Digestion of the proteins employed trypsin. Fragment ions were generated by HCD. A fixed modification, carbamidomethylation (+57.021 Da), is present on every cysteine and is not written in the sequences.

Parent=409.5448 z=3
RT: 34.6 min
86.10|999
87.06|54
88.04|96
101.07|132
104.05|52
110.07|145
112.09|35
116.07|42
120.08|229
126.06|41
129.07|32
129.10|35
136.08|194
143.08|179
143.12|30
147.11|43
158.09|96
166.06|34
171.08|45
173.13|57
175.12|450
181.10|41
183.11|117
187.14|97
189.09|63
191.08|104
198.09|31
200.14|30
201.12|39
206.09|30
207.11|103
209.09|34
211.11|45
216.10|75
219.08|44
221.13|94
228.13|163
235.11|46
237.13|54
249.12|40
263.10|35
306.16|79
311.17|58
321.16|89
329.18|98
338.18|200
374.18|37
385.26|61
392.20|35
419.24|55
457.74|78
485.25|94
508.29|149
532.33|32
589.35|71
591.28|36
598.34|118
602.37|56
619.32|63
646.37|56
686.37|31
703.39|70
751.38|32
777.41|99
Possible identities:
* INTFDQVAYR | 0.99
Theoretical neutral mass: 1225.6091 Da | Precursor mass error: +2.8 ppm | Intensity explained: 62% | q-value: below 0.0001
Interpreted peaks:
  86.10 imm. L/I
  87.06 imm. N
  88.04 imm. D
  101.07 imm. Q
  112.09 imm. R-NH3
  120.08 imm. F
  136.08 imm. Y
  158.09 y1-NH3
  175.12 y1
  198.09 internal NT-H2O
  200.14 a2
  207.11 internal AY-CO
  211.11 b2-NH3
  216.10 internal NT
  221.13 internal TF-CO
  228.13 b2
  235.11 internal AY
  249.12 internal TF
  263.10 internal FD
  311.17 b3-H2O
  321.16 y2-NH3
  329.18 b3
  338.18 y2
  392.20 y3-NH3
  508.29 y4
  591.28 b5
  619.32 y5-NH3
  751.38 y6